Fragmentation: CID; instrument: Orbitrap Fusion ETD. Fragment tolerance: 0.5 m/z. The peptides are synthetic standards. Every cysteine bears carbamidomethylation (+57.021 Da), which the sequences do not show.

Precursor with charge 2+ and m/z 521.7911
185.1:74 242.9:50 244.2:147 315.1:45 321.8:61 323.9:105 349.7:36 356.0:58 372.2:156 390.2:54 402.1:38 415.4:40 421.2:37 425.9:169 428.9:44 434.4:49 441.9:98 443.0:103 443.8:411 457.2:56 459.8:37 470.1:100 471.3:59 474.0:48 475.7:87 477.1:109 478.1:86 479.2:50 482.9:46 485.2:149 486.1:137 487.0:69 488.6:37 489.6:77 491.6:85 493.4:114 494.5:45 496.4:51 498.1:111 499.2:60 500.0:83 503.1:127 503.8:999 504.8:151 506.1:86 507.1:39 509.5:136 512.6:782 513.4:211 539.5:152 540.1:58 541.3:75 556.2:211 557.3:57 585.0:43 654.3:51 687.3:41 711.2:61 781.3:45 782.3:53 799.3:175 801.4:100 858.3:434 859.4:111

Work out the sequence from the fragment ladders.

Converting the precursor at m/z 521.7911 (2+) to neutral mass gives 1041.568 Da.

The y-ion series, read from the C-terminus, with a start of 19.018 (water plus a proton):
y2 244.2: +225.2 = a gap (could be K/Q + P, in either order)
y3 315.1: +70.9 = A
y4 372.2: +57.1 = G
y5 485.2: +113.0 = L/I
y6 556.2: +71.0 = A
y7 687.3: +131.1 = M
y8 801.4: +114.1 = N
y9 858.3: +56.9 = G
From: last y ion; to: whole peptide (MH+); difference: 184.3 = a gap (could be A + L/I, or P + S, in either order)

The b ions, taken from the N-terminus, build up from a proton (1.007):
b2 185.1: +184.1 = a gap (could be A + L/I, or P + S, in either order)
b4 356.0: +170.9 = a gap (could be G + N, in either order)
b? 799.3: +443.3 = a stretch of undetermined residues
From the last b ion to the whole peptide (MH+ - H2O): 225.3 = a gap (could be K/Q + P, in either order)

What the steps support is {184.1}GNMALGA{225.2}; they leave the rest open. L stands for leucine or isoleucine, which have the same mass.

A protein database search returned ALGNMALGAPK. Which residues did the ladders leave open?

Gap 184.1 -> AL (184.121)
Gap 225.2 -> PK (225.148)
Whole peptide: calculated 1041.564 Da, measured 1041.568.

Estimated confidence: near certain, 99%
Identified fragments: 185.1 [b(2)]; 244.2 [y(2)]; 315.1 [y(3)]; 356.0 [b(4)]; 372.2 [y(4)]; 470.1 [b(5)-17]; 485.2 [y(5)]; 512.6 [precursor-18^2+]; 540.1 [b(6)-18]; 541.3 [b(6)-17]; 556.2 [y(6)]; 557.3 [y(6) 13C]; 654.3 [b(7)-17]; 687.3 [y(7)]; 781.3 [b(9)-18]; 782.3 [b(9)-17]; 799.3 [b(9)]; 801.4 [y(8)]; 858.3 [y(9)]; 859.4 [y(9) 13C]